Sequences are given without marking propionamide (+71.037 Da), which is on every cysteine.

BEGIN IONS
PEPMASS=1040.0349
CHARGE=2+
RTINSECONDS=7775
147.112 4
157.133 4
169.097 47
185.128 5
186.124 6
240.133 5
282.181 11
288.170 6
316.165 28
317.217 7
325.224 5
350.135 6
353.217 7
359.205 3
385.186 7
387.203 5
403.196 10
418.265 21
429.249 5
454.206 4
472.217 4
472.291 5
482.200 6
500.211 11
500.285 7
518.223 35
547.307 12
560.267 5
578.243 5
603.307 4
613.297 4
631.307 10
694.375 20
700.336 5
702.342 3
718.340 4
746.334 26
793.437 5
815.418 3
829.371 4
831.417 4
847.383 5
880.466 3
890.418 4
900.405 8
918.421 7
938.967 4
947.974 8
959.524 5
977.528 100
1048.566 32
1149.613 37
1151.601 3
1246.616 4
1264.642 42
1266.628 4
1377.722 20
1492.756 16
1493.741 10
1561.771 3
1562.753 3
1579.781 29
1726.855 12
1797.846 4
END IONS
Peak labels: 147.112 y1+; 317.217 y3+; 418.265 y4+; 547.307 y5+; 694.375 y6+; 793.437 y7+; 977.528 y9+; 1048.566 y10+; 1149.613 y11+; 1264.642 y12+; 1377.722 y13+; 1492.756 y14+; 1579.781 y15+; 1726.855 y16+; 947.974 y18++; 185.128 b2+; 282.181 b3+; 353.217 b4+; 500.285 b5+; 702.342 b7+; 959.524 y9-H2O+; 1561.771 y15-H2O+; 1562.753 y15-NH3+; 938.967 y18-H2O++; 157.133 a2+; 325.224 a4+; 472.291 a5+; 169.097 internal AP; 240.133 internal APA; 316.165 internal PAF; 350.135 internal FSD; 387.203 internal APAF; 403.196 internal PAFS; 518.223 internal PAFSD; 560.267 internal PSVFE; 631.307 internal PAFSDL
First choice: LAPAFSDLDTAPSVFETGIK
Estimated probability: 99%
Monoisotopic mass: 2078.0572 Da
Mass error: -0.9 ppm
Intensity explained: 78%
Cleavages seen: 16 of 19
Source protein: ATP synthase subunit beta, chloroplastic (atpB, R9ZU48)
Position in protein: 118-137

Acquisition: Conditions of this sample: method: Q Exactive HF. The enzyme used for digestion was trypsin. Peptide fragmentation: HCD.